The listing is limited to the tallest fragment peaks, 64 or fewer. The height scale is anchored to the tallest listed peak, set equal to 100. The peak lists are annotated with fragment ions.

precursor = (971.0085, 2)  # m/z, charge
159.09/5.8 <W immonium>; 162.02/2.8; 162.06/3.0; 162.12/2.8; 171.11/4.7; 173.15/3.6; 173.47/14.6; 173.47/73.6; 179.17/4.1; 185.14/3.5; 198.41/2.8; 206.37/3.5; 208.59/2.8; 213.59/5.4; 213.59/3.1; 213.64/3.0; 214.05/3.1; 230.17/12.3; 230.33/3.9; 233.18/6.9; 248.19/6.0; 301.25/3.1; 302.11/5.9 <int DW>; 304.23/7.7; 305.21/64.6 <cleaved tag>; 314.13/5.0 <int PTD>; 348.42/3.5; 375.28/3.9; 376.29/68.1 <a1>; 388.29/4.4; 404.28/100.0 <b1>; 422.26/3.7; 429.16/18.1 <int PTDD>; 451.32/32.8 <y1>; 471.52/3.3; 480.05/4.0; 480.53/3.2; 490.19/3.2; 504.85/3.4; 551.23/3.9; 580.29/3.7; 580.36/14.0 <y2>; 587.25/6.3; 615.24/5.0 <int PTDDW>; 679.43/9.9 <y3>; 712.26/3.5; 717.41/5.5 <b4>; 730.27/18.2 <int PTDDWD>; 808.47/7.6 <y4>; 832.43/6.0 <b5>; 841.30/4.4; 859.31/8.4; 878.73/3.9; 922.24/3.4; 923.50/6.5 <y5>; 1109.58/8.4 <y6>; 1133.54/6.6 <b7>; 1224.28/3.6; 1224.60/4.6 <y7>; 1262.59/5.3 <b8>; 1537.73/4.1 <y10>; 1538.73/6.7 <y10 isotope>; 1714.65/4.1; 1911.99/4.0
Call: [+304.2054]-VPTDDWDEVEK[+304.2054]
Conf.: confident, 99%
Lower-ranked matches: n/a
PTMs: an iTRAQ 8-plex tag on the N-terminus and an iTRAQ 8-plex tag on K11 | Elemental formula: C72[13C]14H133N19[15N]2O29 | Monoisotopic mass: 1939.9988 Da | Bond coverage: 8 of 10 | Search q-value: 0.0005 | Protein: ATP-dependent RNA helicase DBP5 (DBP5, P20449) | Measured neutral mass: 1940.002 Da

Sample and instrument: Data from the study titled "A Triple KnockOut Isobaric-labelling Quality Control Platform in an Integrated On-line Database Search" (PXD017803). organism=Saccharomyces cerevisiae. The peptides result from digestion with trypsin. Fragmented by HCD.